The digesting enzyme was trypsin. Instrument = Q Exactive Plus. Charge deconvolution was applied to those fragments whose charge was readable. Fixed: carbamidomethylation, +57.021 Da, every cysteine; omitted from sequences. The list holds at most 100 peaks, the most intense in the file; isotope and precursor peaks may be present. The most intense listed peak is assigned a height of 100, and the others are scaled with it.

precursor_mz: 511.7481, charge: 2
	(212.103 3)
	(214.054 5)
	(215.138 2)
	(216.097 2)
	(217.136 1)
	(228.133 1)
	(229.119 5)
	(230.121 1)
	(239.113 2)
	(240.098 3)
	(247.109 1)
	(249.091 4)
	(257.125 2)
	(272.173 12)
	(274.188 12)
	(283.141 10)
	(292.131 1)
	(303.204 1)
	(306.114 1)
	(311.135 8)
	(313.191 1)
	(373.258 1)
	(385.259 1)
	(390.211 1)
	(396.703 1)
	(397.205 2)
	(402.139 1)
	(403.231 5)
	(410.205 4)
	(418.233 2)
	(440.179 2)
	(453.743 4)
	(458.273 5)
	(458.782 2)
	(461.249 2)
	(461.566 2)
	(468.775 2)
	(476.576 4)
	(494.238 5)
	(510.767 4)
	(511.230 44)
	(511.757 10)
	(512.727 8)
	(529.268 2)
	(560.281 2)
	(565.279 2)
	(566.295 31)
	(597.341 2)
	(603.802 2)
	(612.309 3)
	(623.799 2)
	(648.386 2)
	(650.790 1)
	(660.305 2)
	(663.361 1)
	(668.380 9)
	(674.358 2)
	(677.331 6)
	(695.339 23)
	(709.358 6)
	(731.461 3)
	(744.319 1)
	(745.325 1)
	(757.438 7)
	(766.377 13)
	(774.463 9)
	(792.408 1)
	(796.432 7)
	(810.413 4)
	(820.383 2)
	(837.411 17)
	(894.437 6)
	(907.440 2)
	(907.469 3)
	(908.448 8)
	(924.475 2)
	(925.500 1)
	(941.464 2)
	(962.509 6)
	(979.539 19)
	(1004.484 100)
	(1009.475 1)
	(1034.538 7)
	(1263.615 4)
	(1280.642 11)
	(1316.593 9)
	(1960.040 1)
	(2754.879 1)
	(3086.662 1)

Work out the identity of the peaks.
239.113 (b3-H2O) | 240.098 (b3-NH3) | 257.125 (b3) | 274.188 (y2) | 311.135 (b4-NH3) | 403.231 (y3) | 410.205 (y7-H2O²⁺) | 440.179 (b5-NH3) | 566.295 (y4) | 677.331 (y5-H2O) | 695.339 (y5) | 766.377 (y6) | 820.383 (y7-NH3) | 837.411 (y7) | 894.437 (y8)

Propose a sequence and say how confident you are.
QGAAEYEVR
Certainty: 0.99

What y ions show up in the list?
y2, y3, y4, y5, y6, y7 and y8.

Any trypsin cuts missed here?
No.

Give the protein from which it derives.
Deoxyribodipyrimidine photo-lyase (phrB, A0A7H8UJ70), residues 217 to 225.

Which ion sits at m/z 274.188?
m/z 274.188 represents y2, namely the last 2 residues (VR), charge 1+.